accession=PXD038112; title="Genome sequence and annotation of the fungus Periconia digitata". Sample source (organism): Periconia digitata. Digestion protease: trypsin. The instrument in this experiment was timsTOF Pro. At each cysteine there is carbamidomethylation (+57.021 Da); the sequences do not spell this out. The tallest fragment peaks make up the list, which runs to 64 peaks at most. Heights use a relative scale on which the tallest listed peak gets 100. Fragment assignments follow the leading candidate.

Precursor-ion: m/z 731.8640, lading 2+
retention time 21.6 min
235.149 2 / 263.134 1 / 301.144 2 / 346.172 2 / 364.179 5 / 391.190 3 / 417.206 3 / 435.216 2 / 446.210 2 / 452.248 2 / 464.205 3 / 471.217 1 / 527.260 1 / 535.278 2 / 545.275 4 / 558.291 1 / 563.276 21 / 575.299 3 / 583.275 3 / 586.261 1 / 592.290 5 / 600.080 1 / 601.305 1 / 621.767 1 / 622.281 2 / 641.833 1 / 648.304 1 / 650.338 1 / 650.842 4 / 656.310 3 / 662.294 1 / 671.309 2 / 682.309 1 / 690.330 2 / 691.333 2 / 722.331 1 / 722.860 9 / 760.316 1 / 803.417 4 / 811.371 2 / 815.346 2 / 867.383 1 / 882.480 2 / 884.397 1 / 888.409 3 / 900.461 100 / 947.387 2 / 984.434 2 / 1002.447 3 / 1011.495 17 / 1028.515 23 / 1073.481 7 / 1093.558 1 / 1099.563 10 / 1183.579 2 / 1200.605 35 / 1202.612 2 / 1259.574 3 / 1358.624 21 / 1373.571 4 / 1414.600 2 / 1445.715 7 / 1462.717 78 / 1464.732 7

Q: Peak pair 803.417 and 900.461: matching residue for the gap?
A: The gap comes to 97.044. The residue that fits is proline (P), residue mass 97.053.

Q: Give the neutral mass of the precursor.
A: Applying (m/z − 1.00728) × 2 yields 1461.713 Da.

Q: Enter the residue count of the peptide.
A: 13 residues in total.

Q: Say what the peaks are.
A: y5+ = 575.299, y6+ = 690.330, y7+ = 803.417, y8+ = 900.461, y9+ = 1028.515, y10+ = 1099.563, y11+ = 1200.605, y12++ = 650.338, b2+ = 263.134, b3+ = 364.179, b4+ = 435.216, b5+ = 563.276, y9-NH3+ = 1011.495, y11-NH3+ = 1183.579, y11-NH3++ = 592.290, y12-NH3++ = 641.833, b3-H2O+ = 346.172, b4-H2O+ = 417.206, b5-H2O+ = 545.275, prec-H2O++ = 722.860

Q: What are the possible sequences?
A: {"YVTAQPLDEEVAK": "99%"}